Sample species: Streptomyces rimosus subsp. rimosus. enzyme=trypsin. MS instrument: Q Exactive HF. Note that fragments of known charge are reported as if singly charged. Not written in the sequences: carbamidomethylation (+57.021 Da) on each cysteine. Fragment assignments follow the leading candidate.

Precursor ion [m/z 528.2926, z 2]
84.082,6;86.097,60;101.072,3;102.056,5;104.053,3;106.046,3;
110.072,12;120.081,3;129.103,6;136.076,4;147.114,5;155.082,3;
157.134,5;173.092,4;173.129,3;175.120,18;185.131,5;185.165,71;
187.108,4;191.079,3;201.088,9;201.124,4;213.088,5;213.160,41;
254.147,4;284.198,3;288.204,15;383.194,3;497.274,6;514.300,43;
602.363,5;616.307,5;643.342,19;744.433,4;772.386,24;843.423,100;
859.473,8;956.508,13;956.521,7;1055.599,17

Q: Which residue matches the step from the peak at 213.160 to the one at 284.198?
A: The observed gap, 71.038, agrees with the residue mass of alanine (A), 71.037.

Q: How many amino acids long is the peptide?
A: 9 amino acid residues.

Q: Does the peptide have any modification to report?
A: No.

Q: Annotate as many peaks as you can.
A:
175.120 → y_1+ +R
288.204 → y_2+ +I
514.300 → y_4+ +PE
643.342 → y_5+ +E
772.386 → y_6+ +E
843.423 → y_7+ +A
956.508 → y_8+ +L
213.160 → b_2+ +VL
284.198 → b_3+ +A
497.274 → y_4-NH3+
185.165 → a_2+
157.134 → LA-CO internal
173.092 → AE-CO internal
185.131 → LA internal
201.088 → AE internal
86.097 → Imm-L/I
102.056 → Imm-E

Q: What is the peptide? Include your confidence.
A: VLAEEPEIR
Posterior probability: 0.99

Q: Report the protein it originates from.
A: Gas vesicle synthesis protein GvpL/GvpF (SRIMR7_32510, A0ABY3ZAT2), residues 126 to 134.

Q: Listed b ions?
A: b2 and b3.